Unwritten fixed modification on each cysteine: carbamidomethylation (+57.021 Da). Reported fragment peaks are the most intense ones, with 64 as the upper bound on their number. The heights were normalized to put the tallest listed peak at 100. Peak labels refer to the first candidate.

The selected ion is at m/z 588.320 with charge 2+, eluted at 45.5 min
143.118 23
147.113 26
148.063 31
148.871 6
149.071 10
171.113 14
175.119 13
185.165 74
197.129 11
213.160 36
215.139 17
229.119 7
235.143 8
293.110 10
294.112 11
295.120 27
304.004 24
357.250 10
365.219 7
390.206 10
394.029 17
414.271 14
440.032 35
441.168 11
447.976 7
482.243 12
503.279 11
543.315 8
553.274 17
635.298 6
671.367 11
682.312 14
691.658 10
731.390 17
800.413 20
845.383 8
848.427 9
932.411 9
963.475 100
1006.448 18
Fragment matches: 147.11 is y1 +K; 357.25 is y3 +PL; 414.27 is y4 +G; 543.32 is y5 +E; 671.37 is y6 +Q; 800.41 is y7 +E; 963.48 is y8 +Y; 482.24 is y8 2+; 213.16 is b2 +LV; 185.17 is a2
Putative peptide: LVYEQEGPLK
Posterior probability: 99%
Formula: C54H86N12O17
Theoretical neutral mass: 1174.6234 Da
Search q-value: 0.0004
From protein: Phosphatidylethanolamine-binding protein 1 (PEBP1, P13696)
Taxon: Bos taurus
Observed mass: 1174.625 Da
Specificity: one end was not made by the enzyme
Order not shown by the fragments: L1-V2, P8-L9

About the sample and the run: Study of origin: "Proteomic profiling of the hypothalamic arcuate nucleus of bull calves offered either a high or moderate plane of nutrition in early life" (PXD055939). Sample species: Bos taurus. Experimental condition: material: hypothalamic arcuate nucleus. Cleaved with trypsin. Tandem mass spectra were obtained on Q Exactive HF by means of HCD fragmentation.